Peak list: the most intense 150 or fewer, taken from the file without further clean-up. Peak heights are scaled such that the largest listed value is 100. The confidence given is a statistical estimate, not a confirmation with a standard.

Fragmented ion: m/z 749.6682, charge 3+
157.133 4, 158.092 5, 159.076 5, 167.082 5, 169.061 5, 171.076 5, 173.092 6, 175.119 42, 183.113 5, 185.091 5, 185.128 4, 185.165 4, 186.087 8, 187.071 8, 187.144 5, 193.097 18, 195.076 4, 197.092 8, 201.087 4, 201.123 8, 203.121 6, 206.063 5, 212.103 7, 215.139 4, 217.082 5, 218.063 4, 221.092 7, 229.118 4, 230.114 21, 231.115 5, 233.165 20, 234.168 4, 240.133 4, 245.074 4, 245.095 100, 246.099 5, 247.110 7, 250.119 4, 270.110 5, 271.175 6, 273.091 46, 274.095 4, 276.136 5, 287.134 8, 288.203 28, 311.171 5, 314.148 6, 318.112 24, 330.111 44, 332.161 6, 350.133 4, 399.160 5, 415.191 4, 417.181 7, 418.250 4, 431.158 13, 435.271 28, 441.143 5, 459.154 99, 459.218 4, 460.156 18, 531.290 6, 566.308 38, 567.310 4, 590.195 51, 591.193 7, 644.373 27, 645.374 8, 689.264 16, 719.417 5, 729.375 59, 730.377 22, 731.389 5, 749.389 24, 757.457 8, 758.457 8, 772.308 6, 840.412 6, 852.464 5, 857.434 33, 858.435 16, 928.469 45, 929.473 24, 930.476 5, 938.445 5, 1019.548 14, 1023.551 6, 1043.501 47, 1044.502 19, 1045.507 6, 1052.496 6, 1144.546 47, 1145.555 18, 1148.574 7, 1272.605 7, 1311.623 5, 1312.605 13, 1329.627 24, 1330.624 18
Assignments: 158.092 y(1)-NH3, 159.076 internal GE-CO, 169.061 internal GE-H2O, 175.119 y(1), 183.113 internal VT-H2O, 186.087 internal QG, 187.071 internal GE, 201.123 internal VT, 203.121 internal MV-CO, 212.103 internal TQ-H2O, 217.082 internal TD, 230.114 internal TQ, 231.115 internal MV, 245.095 a(2), 246.099 a(2) iso1, 271.175 y(2)-NH3, 273.091 b(2), 274.095 b(2) iso1, 287.134 internal TQG, 288.203 y(2), 314.148 internal QGQ, 318.112 internal MGE, 330.111 b(3), 332.161 internal MVT, 415.191 internal TQGQ, 417.181 internal GEMV, 418.250 y(3)-NH3, 431.158 a(4), 435.271 y(3), 441.143 b(4)-H2O, 459.154 b(4), 460.156 b(4) iso1, 566.308 y(4), 567.310 y(4) iso1, 590.195 b(5), 591.193 b(5) iso1, 689.264 b(6), 729.375 y(5), 730.377 y(5) iso1, 772.308 b(7)-H2O, 840.412 y(6)-NH3, 857.434 y(6), 858.435 y(6) iso1, 928.469 y(7), 929.473 y(7) iso1, 930.476 y(7) iso2, 1043.501 y(8), 1044.502 y(8) iso1, 1045.507 y(8) iso2, 1144.546 y(9), 1145.555 y(9) iso1, 1272.605 y(10), 1311.623 y(11)-H2O, 1312.605 y(11)-NH3, 1329.627 y(11), 1330.624 y(11) iso1
Call: [Delta:H(2)C(2)]-DMGEMVTQGQTDAQYMFLR [fairly high]
Precursor mass error: +1.0 ppm | Matched intensity: 79% | Source protein: Spectrin beta chain, non-erythrocytic 1 (Sptbn1, Q62261) | Protein's organism: Mus musculus | Order not shown by the fragments: D1-M2, T7-Q8

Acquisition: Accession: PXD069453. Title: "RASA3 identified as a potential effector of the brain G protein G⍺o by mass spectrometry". Sample origin: Mus musculus. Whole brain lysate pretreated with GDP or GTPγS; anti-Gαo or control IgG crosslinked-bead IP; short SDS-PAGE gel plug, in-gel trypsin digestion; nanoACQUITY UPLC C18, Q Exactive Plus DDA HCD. Sample details: material: whole brain lysate immunoprecipitate; treatment: control IgG IP; extract: gel plug in-gel tryptic digest. The digesting enzyme was trypsin. The spectra were recorded on Q Exactive Plus.